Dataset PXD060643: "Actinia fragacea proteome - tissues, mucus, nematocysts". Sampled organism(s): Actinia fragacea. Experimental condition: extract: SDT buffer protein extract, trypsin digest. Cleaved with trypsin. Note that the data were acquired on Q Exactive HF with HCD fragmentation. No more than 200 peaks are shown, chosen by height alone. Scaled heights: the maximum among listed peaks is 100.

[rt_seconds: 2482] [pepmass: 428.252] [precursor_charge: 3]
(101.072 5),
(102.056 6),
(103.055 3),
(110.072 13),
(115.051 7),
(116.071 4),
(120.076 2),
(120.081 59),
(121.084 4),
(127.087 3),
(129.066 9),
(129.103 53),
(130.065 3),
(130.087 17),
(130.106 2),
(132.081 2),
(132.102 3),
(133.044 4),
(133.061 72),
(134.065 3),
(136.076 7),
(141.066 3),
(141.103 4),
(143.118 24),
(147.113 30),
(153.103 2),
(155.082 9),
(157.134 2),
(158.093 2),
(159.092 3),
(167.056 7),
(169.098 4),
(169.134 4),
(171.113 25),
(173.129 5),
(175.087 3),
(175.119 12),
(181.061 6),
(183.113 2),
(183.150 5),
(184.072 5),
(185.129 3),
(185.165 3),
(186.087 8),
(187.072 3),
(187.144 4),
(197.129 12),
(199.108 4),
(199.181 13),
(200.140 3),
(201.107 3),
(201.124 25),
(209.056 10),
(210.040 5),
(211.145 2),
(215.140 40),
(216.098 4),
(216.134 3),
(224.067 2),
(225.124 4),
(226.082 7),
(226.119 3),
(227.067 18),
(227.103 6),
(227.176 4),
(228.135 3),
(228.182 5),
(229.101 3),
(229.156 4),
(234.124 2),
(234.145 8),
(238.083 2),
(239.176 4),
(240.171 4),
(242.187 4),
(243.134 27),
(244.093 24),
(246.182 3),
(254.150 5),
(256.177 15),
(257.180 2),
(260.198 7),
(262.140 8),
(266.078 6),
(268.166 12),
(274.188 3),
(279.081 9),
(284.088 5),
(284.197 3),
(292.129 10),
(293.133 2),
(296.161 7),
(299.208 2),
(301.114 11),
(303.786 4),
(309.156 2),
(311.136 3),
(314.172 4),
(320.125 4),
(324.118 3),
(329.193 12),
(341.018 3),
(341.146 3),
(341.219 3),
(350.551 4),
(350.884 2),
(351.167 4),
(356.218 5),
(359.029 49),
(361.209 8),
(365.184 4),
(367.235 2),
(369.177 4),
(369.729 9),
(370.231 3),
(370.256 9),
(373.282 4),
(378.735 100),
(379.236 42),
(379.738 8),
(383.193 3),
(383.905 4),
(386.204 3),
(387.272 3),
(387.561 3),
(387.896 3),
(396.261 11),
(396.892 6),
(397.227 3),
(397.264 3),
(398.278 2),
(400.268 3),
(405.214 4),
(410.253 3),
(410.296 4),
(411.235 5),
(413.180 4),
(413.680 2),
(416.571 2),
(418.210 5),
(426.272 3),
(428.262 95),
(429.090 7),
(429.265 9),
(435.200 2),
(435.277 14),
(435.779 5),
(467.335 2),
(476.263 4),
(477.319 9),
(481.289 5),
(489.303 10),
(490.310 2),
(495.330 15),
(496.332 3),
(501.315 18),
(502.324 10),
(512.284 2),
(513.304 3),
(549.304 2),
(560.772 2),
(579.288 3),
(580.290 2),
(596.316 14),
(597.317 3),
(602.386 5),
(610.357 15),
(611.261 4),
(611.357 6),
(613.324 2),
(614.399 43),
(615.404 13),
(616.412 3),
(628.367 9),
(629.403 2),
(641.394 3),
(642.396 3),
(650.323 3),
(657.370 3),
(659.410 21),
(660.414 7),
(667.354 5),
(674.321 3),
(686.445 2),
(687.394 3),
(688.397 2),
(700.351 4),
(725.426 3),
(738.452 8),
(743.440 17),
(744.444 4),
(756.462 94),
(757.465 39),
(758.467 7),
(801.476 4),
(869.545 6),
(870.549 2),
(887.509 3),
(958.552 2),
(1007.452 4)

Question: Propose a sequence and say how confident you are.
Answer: DQGIIPGIKVDK
Chance of being right: 99%

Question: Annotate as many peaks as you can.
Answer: 147.11 = y1; 262.14 = y2; 361.21 = y3; 489.30 = y4; 602.39 = y5; 659.41 = y6; 756.46 = y7; 378.74 = y7++; 869.55 = y8; 435.28 = y8++; 244.09 = b2; 301.11 = b3; 129.10 = y1-H2O; 130.09 = y1-NH3; 641.39 = y6-H2O; 738.45 = y7-H2O; 369.73 = y7-H2O++; 426.27 = y8-H2O++; 226.08 = b2-H2O; 227.07 = b2-NH3; 284.09 = b3-NH3; 216.10 = a2; 268.17 = int(IPG); 284.20 = int(GII); 299.21 = int(GIK); 396.26 = int(PGIK); 398.28 = int(GIKV); 495.33 = int(PGIKV); 610.36 = int(PGIKVD); 101.07 = imm(Q); 130.11 = y1-H2O M+1; 370.23 = y7-H2O++ M+1; 379.24 = y7++ M+1; 379.74 = y7++ M+2; 397.26 = int(PGIK) M+1; 435.78 = y8++ M+1; 490.31 = y4 M+1; 496.33 = int(PGIKV) M+1; 611.36 = int(PGIKVD) M+1; 660.41 = y6 M+1; 757.47 = y7 M+1; 758.47 = y7 M+2; 870.55 = y8 M+1

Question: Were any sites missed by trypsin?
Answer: The count is 1, after K9.

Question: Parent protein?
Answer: Fructose-bisphosphate aldolase (LOC116288771, A0A6P8H7K2, Actinia tenebrosa), residues 97 to 108.